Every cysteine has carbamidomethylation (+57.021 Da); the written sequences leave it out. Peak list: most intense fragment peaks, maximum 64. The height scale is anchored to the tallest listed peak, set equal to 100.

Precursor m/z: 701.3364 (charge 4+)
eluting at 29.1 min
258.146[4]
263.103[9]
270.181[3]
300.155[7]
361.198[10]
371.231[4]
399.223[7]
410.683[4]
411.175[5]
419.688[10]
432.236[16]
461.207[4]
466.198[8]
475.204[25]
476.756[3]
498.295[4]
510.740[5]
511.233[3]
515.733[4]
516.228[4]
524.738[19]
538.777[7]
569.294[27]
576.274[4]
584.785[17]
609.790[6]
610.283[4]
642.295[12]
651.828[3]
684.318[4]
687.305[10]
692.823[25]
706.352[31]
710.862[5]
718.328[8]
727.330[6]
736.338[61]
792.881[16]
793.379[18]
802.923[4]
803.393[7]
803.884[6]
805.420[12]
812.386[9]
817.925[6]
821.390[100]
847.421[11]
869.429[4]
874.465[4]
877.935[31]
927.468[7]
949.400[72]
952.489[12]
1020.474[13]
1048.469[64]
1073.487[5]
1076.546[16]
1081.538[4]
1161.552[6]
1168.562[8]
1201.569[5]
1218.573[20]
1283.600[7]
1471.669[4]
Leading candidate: DFTDRDAQVLGLSTDSEFVHHAWR [99%]
PTMs: none
Elemental formula: C123H180N36O40
Protein's organism: Myxococcus xanthus
Measured neutral mass: 2801.316 Da
Order not shown by the fragments: D1-F2, T3-A7, W23-R24
Labelled peaks:
* 258.146 = internal GLS
* 263.103 = b(2)
* 270.181 = internal VLG
* 361.198 = y(2)
* 371.231 = internal LGLS
* 411.175 = b(7) 2+
* 432.236 = y(3)
* 466.198 = b(8)-H2O 2+
* 475.204 = b(8) 2+
* 515.733 = b(9)-H2O 2+
* 516.228 = b(9)-NH3 2+
* 524.738 = b(9) 2+
* 569.294 = y(4)
* 576.274 = y(9)-NH3 2+
* 584.785 = y(9) 2+
* 609.790 = b(11) 2+
* 642.295 = y(10) 2+
* 692.823 = y(11) 2+
* 706.352 = y(5)
* 727.330 = y(12)-H2O 2+
* 736.338 = y(12) 2+
* 792.881 = y(13) 2+
* 793.379 = y(13) 2+ isotope
* 805.420 = y(6)
* 812.386 = y(14)-H2O 2+
* 821.390 = y(14) 2+
* 847.421 = y(22) 3+
* 877.935 = y(15) 2+
* 927.468 = y(16) 2+
* 949.400 = b(8)
* 952.489 = y(7)
* 1020.474 = a(9)
* 1048.469 = b(9)
* 1081.538 = y(8)
* 1161.552 = b(10)
* 1168.562 = y(9)
* 1218.573 = b(11)
* 1283.600 = y(10)
* 1471.669 = y(12)

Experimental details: Sample species: Myxococcus xanthus. enzyme=trypsin. The peptide ions were fragmented by HCD; the mass spectrometer was Orbitrap Exploris 480.